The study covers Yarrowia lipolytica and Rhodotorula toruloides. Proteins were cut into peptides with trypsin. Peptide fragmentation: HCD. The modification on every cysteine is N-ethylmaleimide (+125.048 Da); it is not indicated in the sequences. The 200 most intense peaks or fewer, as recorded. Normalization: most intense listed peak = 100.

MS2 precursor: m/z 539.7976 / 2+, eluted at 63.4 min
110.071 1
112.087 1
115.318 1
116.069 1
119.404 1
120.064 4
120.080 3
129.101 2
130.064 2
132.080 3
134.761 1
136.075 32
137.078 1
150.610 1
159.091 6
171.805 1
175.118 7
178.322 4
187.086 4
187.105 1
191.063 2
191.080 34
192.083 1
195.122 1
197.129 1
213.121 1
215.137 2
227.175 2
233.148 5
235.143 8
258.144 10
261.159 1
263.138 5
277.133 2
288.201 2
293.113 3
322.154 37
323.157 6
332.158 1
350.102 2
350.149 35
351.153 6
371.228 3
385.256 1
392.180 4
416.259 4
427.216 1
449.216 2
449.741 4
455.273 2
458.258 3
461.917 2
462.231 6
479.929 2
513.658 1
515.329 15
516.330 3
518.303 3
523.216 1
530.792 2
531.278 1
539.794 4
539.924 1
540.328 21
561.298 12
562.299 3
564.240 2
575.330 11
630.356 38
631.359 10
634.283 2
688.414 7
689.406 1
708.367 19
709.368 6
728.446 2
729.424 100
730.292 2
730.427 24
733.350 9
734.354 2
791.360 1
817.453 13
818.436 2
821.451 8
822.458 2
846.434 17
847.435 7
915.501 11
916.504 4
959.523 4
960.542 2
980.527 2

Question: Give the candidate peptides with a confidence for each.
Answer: SGLLFVATDR
Conf.: 99%
Also possible: n/a

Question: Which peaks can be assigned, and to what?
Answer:
708.367,y6
561.298,y5
258.144,b3
821.451,y7
175.118,y1
462.231,y4
709.368,y6 isotope
539.794,prec++
371.228,b4
120.080,imm. F
562.299,y5 isotope
530.792,prec-H2O++
822.458,y7 isotope
112.087,imm. R-NH3

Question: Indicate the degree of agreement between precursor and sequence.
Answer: The calculated value is m/z 539.7982, and the resulting error is -1.1 ppm.